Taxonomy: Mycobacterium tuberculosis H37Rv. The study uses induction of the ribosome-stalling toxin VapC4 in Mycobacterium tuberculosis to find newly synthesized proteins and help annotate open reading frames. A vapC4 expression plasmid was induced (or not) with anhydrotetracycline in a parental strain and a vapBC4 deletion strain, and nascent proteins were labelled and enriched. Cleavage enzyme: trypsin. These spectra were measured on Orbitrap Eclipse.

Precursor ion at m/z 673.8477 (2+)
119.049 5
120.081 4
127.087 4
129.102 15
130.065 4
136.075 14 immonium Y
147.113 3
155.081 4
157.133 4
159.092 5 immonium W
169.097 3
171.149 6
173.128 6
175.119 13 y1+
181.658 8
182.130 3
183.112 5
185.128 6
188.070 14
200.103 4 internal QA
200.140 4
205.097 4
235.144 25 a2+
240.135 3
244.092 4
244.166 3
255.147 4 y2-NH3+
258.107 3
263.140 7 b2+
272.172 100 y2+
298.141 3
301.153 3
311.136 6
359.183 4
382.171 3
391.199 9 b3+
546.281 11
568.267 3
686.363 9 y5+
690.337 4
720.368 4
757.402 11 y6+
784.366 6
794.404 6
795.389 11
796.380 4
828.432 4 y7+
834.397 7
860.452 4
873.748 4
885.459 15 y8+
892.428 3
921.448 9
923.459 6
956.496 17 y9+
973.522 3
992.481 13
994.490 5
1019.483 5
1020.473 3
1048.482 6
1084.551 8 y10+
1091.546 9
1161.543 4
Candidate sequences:
1. YVQAGAAWIDPR (near certain, 99%)
PTMs: none; Chemical formula: C62H91N17O17; Calculated monoisotopic mass: 1345.6779 Da; Matched intensity: 48%; Cleavages seen: 8 of 11; From protein: FO synthase (fbiC, P9WP77); Organism: Mycobacterium tuberculosis; Precursor neutral mass: 1345.681 Da; Stretches of unproven order: Y1-V2, W8-D10